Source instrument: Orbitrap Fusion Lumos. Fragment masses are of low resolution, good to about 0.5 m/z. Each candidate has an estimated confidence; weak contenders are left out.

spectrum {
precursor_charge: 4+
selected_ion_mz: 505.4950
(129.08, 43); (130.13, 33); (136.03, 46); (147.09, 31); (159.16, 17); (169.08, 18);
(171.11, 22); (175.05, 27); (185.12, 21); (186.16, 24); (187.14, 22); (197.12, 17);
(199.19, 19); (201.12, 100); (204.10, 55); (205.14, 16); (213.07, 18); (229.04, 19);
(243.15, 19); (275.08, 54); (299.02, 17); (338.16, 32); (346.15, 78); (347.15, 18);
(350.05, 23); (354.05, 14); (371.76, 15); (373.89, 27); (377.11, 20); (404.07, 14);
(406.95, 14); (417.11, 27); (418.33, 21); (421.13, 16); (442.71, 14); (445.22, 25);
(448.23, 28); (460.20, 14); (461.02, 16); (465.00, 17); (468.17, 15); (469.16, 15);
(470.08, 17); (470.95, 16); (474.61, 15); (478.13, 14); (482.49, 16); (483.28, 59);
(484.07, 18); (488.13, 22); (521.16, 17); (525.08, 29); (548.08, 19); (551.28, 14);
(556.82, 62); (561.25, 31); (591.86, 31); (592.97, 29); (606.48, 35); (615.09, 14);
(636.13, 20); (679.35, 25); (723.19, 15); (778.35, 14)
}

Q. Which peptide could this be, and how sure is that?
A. DLNKDHIEM[+15.9949]VESM[+15.9949]VAAGK [0.99]

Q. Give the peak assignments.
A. {"129.08": "y1-H2O", "147.09": "y1", "201.12": "a2", "204.10": "y2", "229.04": "b2", "275.08": "y3", "346.15": "y4", "445.22": "y5", "483.28": "b8 2+", "556.82": "b9 2+", "606.48": "b10 2+", "679.35": "y7"}

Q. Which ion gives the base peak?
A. At m/z 201.12 the ion is a2, which denotes the first 2 residues (DL), charge 1+, minus CO.

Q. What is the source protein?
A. Adenosine 5'-monophosphoramidase HINT3 (Hint3, Q9CPS6), residues 81 to 98.

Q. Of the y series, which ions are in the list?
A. y1, y2, y3, y4, y5 and y7.